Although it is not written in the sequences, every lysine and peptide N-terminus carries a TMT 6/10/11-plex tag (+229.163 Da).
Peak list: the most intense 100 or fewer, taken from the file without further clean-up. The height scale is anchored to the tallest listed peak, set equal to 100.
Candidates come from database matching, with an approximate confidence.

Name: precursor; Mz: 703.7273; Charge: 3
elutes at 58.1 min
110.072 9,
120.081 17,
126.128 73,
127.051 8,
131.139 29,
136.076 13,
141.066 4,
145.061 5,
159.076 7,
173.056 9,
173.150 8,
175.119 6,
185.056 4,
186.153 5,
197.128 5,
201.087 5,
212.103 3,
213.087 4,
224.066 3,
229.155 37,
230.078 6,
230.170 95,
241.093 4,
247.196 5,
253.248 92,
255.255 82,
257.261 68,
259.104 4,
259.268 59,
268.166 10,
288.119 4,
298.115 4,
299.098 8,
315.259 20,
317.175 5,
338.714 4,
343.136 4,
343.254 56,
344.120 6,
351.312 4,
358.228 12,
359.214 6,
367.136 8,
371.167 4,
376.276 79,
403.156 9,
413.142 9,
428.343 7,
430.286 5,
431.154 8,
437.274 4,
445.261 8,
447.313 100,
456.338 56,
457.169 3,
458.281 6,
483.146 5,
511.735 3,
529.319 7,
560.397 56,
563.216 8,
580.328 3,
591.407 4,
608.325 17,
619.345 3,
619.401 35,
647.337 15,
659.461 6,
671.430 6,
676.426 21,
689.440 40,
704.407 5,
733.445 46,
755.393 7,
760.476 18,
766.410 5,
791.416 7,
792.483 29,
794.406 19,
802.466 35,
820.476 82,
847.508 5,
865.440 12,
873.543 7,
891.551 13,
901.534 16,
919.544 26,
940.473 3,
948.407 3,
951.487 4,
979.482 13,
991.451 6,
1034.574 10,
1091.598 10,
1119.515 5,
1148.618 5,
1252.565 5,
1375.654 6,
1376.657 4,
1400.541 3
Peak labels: reporter ion 126.13 | int. GS-H2O 127.05 | reporter ion 131.14 | imm Y 136.08 | int. SA-H2O 141.07 | int. GS 145.06 | int. SA 159.08 | int. N[Deamidated]G 173.06 | int. AE 201.09 | int. N[Deamidated]GG 230.08 | whole tag 230.17 | int. GNS-H2O 241.09 | int. GNS 259.10 | int. SAE 288.12 | a1 315.26 | b1 343.25 | int. N[Deamidated]GGN 344.12 | y1 376.28 | a2 428.34 | y2-NH3 430.29 | y2 447.31 | b2 456.34 | y3 560.40 | a3 591.41 | b3 619.40 | y4-H2O 671.43 | b4 676.43 | y4 689.44 | b5 733.45 | y5 760.48 | a6 792.48 | b6-H2O 802.47 | b6 820.48 | y6 847.51 | a7 891.55 | b7-H2O 901.53 | b7 919.54 | b8 1034.57 | b9 1091.60 | b10 1148.62
ID: IIYGGSVN[Deamidated]GGNSAELAK - 99%
Chemical formula: C87[13C]8H155N21[15N]2O30
Error: +3.9 ppm
Intensity explained: 60%
Bonds covered: 16 of 16
From protein: Triosephosphate isomerase, chloroplastic (KIW84_031555, A0A9D5B0R7)
Neutral mass: 2108.160 Da
Order taken from the database: none

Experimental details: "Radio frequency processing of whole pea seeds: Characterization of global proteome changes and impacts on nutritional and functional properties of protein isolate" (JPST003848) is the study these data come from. Organism: Lathyrus oleraceus subsp. oleraceus. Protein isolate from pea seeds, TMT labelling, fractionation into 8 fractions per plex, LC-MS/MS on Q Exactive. Sample conditions: material: seed protein isolate. Protein cleavage by trypsin. For these measurements the instrument was Q Exactive.